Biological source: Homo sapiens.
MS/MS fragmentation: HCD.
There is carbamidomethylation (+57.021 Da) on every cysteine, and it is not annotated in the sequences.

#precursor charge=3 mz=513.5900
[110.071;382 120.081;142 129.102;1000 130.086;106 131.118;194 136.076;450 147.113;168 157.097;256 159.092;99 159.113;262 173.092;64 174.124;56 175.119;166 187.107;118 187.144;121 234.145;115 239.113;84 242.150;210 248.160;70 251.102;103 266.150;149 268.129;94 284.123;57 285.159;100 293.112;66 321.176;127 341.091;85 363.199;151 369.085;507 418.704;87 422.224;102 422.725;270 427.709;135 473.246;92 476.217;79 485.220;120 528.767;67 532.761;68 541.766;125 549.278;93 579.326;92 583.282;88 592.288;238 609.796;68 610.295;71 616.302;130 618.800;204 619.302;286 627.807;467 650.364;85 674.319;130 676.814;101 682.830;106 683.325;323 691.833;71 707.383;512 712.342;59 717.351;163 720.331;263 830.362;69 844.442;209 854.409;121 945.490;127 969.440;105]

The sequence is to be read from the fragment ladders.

A precursor at m/z 513.5900 with charge 3+ means a neutral mass of 1537.748 Da.

y series from the C-terminal end, starting value H2O + H+ (19.018):
y1 147.113: +128.095 = K
y2 234.145: +87.032 = S
y3 321.176: +87.031 = S
y4 422.224: +101.048 = T
y6 616.302: +194.078 = a gap that fits G + H (order open)
y7 717.351: +101.049 = T
y8 854.409: +137.058 = H
y9 969.440: +115.031 = D
End of the y ladder to MH+: 569.32 = a gap that this step does not resolve

b-ion series, N-terminus onward, starting at 1.007 (a proton):
b? 157.097: +156.090 = a gap that fits R, or G + V (order open)
b? 285.159: +128.062 = Q

b 285.159 plus y 969.440 differs from the neutral mass plus two protons by 285.16 = a gap that fits V + W (order open)

That gives [gap 156.090]Q[gap 285.16]DHT[gap 194.078]TSSK; these steps do not settle the rest.

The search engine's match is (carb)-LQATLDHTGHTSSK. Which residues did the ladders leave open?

156.090 = (carb)-L (calculated 156.090)
285.16 = ATL (calculated 285.169)
194.078 = GH (calculated 194.080)
Its calculated mass is 1537.748 Da, and the precursor gives 1537.748.

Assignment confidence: secure
Labelled peaks: 110.071: Imm-H; 129.102: a1; 130.086: y1-NH3; 147.113: y1; 157.097: b1; 173.092: internal-AT; 234.145: y2; 239.113: internal-HT; 268.129: b2-NH3; 285.159: b2; 321.176: y3; 418.704: y8-H2O(2+); 422.224: y4; 427.709: y8(2+); 476.217: y9-H2O(2+); 485.220: y9(2+); 532.761: y10-H2O(2+); 541.766: y10(2+); 583.282: y11-H2O(2+); 592.288: y11(2+); 609.796: b11(2+); 610.295: b11(2+) 13C; 616.302: y6; 618.800: y12-H2O(2+); 619.302: y12-H2O(2+) 13C; 627.807: y12(2+); 682.830: y13-H2O(2+); 683.325: y13-NH3(2+); 691.833: y13(2+); 717.351: y7; 854.409: y8; 969.440: y9
Likely also present: TDERDVNYWTSR [z=3] - 175.119: y1; 363.199: y3; 549.278: y4; 712.342: y5; 830.362: b7